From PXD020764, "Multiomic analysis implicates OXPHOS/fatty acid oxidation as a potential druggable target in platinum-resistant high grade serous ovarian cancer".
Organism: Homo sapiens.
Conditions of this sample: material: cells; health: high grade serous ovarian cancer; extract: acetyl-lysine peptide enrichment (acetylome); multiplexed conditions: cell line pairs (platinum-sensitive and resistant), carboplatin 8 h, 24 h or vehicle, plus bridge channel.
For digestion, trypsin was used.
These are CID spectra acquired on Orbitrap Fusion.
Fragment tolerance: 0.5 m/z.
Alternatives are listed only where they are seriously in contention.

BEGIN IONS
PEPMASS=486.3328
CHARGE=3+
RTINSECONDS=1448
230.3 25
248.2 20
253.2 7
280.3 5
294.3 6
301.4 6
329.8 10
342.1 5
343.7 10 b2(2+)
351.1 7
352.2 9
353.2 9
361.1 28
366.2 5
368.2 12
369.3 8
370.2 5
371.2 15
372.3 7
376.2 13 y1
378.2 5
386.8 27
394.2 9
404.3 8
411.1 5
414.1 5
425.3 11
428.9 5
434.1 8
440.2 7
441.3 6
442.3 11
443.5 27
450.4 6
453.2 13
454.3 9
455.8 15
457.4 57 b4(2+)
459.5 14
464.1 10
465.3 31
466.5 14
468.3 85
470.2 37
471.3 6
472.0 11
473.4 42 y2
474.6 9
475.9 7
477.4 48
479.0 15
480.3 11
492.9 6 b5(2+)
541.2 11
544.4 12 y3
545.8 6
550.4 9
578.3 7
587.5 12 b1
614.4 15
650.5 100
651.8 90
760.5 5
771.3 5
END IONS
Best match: (tmt)-K(tmt)VGK(ac)APK(tmt) [probable, 90%]
Chemical formula: C59[13C]12H124N13[15N]3O15; Explained intensity: 14%; Precursor neutral mass: 1455.977 Da